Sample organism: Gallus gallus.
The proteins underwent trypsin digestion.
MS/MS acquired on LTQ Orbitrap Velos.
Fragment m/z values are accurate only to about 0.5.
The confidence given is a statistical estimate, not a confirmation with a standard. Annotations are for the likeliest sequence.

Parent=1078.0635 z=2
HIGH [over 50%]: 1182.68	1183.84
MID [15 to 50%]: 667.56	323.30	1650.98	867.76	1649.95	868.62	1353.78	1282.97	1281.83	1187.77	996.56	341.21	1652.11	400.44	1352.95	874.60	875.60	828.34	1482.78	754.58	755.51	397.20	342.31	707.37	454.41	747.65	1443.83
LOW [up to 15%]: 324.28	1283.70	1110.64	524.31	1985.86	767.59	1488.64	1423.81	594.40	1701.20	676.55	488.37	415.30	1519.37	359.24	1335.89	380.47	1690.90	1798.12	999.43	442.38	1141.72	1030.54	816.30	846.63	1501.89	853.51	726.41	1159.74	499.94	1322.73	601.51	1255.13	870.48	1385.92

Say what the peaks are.
y3 +KPR 400.44
y6 +PAV 667.56
y7 +S 754.58
y8 +L 867.76
y9 +E 996.56
y10 +W 1182.68
y11 +V 1281.83
y12 +A 1352.95
y13 +A 1423.81
y15 +PE 1649.95
b4 359.24
b9 874.60
b11 +VW 1159.74
b14 +ELS 1488.64
y12-NH3 1335.89
b4-H2O 341.21
b5-H2O 488.37
b11-H2O 1141.72
a9 846.63
y10 iso1 1183.84
y11 iso1 1282.97
y15 iso1 1650.98

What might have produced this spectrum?
* (+42.01)-AASSFPEAAVWELSPAVKPR [0.99]

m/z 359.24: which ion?
m/z: 359.24 | Ion: b4 | Description: the first 4 residues (AASS), charge 1+

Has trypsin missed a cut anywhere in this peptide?
Missed sites: 0.

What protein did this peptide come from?
Assembly factor for spindle microtubules (ASPM, A0A8V0Y0G6), residues 2 to 21.